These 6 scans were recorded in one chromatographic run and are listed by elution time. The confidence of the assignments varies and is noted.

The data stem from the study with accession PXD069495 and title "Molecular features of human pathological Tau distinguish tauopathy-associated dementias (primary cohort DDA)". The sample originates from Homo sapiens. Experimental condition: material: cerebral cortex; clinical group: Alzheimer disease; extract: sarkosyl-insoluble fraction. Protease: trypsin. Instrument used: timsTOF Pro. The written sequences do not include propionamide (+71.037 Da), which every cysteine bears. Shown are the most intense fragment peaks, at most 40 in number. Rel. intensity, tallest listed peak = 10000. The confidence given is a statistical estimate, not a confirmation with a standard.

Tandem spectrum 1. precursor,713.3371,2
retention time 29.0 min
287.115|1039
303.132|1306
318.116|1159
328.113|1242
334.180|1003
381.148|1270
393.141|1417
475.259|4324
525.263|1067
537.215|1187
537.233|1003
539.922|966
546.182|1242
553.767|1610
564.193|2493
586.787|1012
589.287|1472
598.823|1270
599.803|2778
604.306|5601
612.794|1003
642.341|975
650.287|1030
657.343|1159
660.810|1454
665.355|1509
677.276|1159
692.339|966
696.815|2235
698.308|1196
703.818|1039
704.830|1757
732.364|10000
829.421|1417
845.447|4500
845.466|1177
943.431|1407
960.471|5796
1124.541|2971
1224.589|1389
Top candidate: SNTYDLQESNVR
Estimated confidence: 0.99
Mods: none
Precursor neutral mass: 1424.660 Da
Peak annotations: 475.259 y4, 604.306 y5, 732.364 y6, 845.447 y7, 960.471 y8, 1224.589 y10, 612.794 y10++, 303.132 b3, 943.431 y8-NH3, 553.767 y9-NH3++, 660.810 y11-H2O++, 564.193 b5-NH3, 677.276 b6-NH3, 704.830 parent-NH3++

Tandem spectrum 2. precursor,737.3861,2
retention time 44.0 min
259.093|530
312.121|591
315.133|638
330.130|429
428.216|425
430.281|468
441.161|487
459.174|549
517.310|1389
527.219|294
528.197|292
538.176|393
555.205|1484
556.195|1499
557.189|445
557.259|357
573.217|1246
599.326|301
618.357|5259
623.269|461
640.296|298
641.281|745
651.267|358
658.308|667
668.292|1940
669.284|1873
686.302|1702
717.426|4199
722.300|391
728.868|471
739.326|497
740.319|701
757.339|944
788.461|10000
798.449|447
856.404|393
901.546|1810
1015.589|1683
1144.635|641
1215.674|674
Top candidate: EEAENIAVTSGVVR
Estimated confidence: 0.99
Mods: none
Precursor neutral mass: 1472.758 Da
Peak annotations: 430.281 y4, 517.310 y5, 618.357 y6, 717.426 y7, 788.461 y8, 901.546 y9, 1015.589 y10, 1144.635 y11, 1215.674 y12, 259.093 b2, 330.130 b3, 459.174 b4, 573.217 b5, 686.302 b6, 757.339 b7, 856.404 b8, 312.121 b3-H2O, 441.161 b4-H2O, 555.205 b5-H2O, 556.195 b5-NH3, 668.292 b6-H2O, 739.326 b7-H2O, 740.319 b7-NH3, 658.308 a6, 728.868 parent-NH3++, 315.133 int(AEN), 428.216 int(AENI)

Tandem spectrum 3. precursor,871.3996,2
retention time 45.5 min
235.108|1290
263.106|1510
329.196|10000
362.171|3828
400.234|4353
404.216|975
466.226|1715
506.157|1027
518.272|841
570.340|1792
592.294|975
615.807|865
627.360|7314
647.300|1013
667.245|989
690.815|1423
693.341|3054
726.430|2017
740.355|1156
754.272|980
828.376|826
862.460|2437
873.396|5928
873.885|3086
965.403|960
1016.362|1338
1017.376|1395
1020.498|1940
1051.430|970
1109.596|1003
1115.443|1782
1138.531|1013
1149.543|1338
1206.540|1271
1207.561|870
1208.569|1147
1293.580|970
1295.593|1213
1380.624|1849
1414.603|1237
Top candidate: [Formyl]-SYVSSGEM[Oxidation]MVGGLAPGR
Estimated confidence: 0.20
Other contenders: [Formyl]-SYVSSGEMM[Oxidation]VGGLAPGR (prob. 0.15)
The peaks do not settle the modification site.
Precursor neutral mass: 1740.785 Da
Peak annotations under the best match: 329.196 y3, 400.234 y4, 570.340 y6, 627.360 y7, 726.430 y8, 1115.443 b10

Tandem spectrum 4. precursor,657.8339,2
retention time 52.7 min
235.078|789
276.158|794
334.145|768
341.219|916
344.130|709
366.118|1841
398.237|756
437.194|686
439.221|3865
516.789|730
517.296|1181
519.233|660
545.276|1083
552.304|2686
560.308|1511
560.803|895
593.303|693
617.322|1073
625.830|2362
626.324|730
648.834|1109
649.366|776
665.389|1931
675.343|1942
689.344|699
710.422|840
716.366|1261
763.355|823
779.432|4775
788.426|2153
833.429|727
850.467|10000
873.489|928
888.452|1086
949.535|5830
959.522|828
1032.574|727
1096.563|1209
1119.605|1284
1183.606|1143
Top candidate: MSM[Oxidation]VANLLYEK
Estimated confidence: 0.90
Other contenders: M[Oxidation]SMVANLLYEK (prob. 0.05)
The peaks do not settle the modification site.
Mods: oxidation on M3
Precursor neutral mass: 1313.653 Da
Peak annotations under the best match: 276.158 y2, 439.221 y3, 552.304 y4, 665.389 y5, 779.432 y6, 850.467 y7, 949.535 y8, 1096.563 y9, 1183.606 y10, 366.118 b3, 763.355 b7, 1032.574 y9-CH4SO, 1119.605 y10-CH4SO, 625.830 parent-CH4SO++, 235.078 int(SM[Oxidation]), 334.145 int(SM[Oxidation]V), 341.219 int(NLL)

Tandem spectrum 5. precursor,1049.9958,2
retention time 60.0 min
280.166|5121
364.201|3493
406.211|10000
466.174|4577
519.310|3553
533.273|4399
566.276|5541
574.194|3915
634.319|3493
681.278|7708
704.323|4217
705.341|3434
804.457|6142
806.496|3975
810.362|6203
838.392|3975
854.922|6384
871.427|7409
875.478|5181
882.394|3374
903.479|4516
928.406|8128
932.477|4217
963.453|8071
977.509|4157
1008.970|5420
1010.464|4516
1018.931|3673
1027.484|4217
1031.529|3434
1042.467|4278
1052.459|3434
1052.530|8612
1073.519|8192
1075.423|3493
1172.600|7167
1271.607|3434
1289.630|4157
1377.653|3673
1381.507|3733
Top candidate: no confident match
Precursor neutral mass: 2097.977 Da

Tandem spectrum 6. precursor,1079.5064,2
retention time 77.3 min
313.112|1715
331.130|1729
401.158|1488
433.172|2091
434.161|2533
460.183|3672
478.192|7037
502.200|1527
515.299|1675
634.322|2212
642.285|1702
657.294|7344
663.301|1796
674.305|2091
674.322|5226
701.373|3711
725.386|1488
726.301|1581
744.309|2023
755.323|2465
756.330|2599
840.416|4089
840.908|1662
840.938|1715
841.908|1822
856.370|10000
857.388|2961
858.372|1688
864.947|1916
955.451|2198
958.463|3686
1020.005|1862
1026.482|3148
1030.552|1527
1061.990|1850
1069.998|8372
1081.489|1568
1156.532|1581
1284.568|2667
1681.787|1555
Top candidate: QDSFPVSLEQ[Deamidated]AVTDSAM[Oxidation]TSK
Estimated confidence: 0.75
Other contenders: QDSFPVSLEQAVTDSAM[Oxidation]TSK isolated at M+1 (prob. 0.15)
The 1 Da shift has two readings: isotope or deamidation.
Precursor neutral mass: 2156.998 Da
Peak annotations under the best match: 755.323 y7, 856.370 y8, 955.451 y9, 1026.482 y10, 1284.568 y12, 840.908 y16++, 331.130 b3, 478.192 b4, 674.322 b6, 313.112 b3-H2O, 460.183 b4-H2O, 657.294 b6-NH3, 744.309 b7-NH3, 857.388 b8-NH3